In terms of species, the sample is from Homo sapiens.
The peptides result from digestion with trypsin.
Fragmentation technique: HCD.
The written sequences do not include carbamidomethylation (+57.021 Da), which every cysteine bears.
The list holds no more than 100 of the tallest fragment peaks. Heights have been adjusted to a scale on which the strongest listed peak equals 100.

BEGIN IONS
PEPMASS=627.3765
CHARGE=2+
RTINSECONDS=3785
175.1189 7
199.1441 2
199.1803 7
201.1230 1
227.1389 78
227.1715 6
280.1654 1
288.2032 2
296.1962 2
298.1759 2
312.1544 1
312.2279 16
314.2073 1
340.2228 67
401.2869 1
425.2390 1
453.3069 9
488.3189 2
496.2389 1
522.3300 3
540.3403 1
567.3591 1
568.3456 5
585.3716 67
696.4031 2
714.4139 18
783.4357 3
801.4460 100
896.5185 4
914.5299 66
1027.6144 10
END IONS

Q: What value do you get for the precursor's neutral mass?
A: Evaluating 2 × (m/z − 1.00728) gives 1252.738 Da.

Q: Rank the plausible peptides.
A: [+42.0106]-ALLLSEPSLLR - 99%

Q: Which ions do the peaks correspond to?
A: 175.1189 (y1) | 199.1441 (a2) | 201.1230 (int(LS)) | 227.1389 (b2) | 280.1654 (int(PSL-H2O)) | 288.2032 (y2) | 296.1962 (int(LLS-H2O)) | 298.1759 (int(PSL)) | 312.2279 (a3) | 314.2073 (int(LLS)) | 340.2228 (b3) | 401.2869 (y3) | 453.3069 (b4) | 488.3189 (y4) | 522.3300 (b5-H2O) | 540.3403 (b5) | 567.3591 (y5-H2O) | 568.3456 (y5-NH3) | 585.3716 (y5) | 696.4031 (y6-H2O) | 714.4139 (y6) | 783.4357 (y7-H2O) | 801.4460 (y7) | 896.5185 (y8-H2O) | 914.5299 (y8) | 1027.6144 (y9)

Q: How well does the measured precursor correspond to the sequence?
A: Expected m/z 627.3768; deviation -0.5 ppm.

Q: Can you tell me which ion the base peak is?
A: m/z 801.4460 is labelled y7, which refers to the last 7 residues (SEPSLLR), charge 1+.